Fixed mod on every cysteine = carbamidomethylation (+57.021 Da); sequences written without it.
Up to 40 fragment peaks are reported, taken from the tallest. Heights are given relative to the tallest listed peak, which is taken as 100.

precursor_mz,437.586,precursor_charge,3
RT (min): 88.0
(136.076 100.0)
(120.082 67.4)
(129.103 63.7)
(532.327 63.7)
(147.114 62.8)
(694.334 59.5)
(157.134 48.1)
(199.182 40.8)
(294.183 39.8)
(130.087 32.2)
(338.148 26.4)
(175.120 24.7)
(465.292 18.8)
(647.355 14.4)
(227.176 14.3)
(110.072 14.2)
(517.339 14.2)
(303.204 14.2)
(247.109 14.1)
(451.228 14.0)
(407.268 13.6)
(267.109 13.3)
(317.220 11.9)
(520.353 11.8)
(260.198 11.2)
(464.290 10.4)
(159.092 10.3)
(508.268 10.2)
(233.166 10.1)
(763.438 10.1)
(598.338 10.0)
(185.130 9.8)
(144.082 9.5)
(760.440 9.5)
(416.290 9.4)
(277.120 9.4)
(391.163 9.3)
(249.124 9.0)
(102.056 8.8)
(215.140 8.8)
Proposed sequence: LKDDYGVIIFK [0.90]
Modifications: none; Calculated monoisotopic mass: 1309.7282 Da; Share of listed intensity explained: 44%; Observed mass: 1309.736 Da; Residues the ladder does not order: L1-V7
Identified fragments:
120.082	imm. F
129.103	y1-H2O
130.087	y1-NH3
136.076	imm. Y
147.114	y1
294.183	y2
338.148	b6-NH3^2+
407.268	y3
520.353	y4

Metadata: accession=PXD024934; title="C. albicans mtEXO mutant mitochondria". organism=Candida albicans. Cleavage enzyme: trypsin. Setup: LTQ Orbitrap Elite, HCD.